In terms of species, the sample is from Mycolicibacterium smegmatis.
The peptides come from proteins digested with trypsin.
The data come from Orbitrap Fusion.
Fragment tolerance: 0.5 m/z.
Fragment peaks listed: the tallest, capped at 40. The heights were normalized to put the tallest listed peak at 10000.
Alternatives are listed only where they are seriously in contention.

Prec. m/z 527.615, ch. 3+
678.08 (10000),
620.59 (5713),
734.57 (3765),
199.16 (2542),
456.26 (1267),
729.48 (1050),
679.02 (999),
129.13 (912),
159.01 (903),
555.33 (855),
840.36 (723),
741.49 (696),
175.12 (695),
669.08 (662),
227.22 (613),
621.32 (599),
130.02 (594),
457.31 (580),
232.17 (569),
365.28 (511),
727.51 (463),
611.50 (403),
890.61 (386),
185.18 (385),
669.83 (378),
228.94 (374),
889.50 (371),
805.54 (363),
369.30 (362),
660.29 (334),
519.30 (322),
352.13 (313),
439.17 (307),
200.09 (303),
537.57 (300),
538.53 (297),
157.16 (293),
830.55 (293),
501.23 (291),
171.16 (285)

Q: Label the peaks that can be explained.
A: 175.12 -> y1 +R | 232.17 -> y2 +G | 369.30 -> y3 +H | 185.18 -> y3^2+ | 555.33 -> y5 +VS | 741.49 -> y6 +W | 620.59 -> y11^2+ | 678.08 -> y12^2+ +D | 734.57 -> y13^2+ +L | 227.22 -> b2 +LL | 727.51 -> b7 | 840.36 -> b8 +L | 157.16 -> y1-18 | 199.16 -> a2 | 456.26 -> y4 or b5 | 159.01 -> W immonium

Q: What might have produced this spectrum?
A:
1. LLDGGRDLWVSHGR - 99%

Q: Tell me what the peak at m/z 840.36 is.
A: m/z 840.36 is assigned as b8, that is, the first 8 residues (LLDGGRDL), charge 1+.